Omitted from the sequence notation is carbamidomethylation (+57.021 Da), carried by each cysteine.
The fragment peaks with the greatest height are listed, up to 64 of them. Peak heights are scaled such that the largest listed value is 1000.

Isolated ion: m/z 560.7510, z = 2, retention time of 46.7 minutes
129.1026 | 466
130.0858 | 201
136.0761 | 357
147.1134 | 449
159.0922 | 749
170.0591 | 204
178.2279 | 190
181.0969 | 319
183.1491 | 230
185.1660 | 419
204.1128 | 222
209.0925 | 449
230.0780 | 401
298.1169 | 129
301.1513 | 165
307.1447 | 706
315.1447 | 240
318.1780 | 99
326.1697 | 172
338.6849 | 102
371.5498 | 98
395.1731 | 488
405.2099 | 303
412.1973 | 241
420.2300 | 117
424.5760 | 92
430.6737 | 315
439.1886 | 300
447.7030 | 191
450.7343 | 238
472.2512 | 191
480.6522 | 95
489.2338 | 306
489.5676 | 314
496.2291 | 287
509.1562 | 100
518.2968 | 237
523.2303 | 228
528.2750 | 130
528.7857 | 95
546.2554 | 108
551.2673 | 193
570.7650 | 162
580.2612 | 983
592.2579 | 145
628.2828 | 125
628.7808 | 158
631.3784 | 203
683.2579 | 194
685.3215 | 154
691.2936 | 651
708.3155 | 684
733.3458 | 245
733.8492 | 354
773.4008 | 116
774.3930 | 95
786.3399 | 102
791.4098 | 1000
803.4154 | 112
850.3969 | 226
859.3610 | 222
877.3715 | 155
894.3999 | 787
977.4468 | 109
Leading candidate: EPWQCICK
Assignment confidence: almost certain
Precursor mass error: +3.0 ppm | Bond coverage: 7 of 7 | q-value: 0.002 | Species: Mus musculus | Measured neutral mass: 1119.487 Da
Assigned peaks: y4 = 580.2612; y6 = 894.3999; immonium W = 159.0922; y2 = 307.1447; y5 = 708.3155; y5-NH3 = 691.2936; b3-H2O = 395.1731; y1-H2O = 129.1026; b2-H2O = 209.0925; y1 = 147.1134; y6-NH3++ = 439.1886; y7++ = 496.2291; int(PWQ) = 412.1973; int(WQ) = 315.1447; b4-H2O = 523.2303; y1-NH3 = 130.0858; b5-H2O = 683.2579; y6++ = 447.7030; y6-NH3 = 877.3715; y3 = 420.2300

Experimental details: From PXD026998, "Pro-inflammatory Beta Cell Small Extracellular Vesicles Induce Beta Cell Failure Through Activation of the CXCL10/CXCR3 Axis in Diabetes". The sample comes from Mus musculus. Sample details: strain: MIN6; material: small extracellular vesicles from beta cells. The protein sample was treated with trypsin for digestion. Acquired on Orbitrap Fusion Lumos with HCD.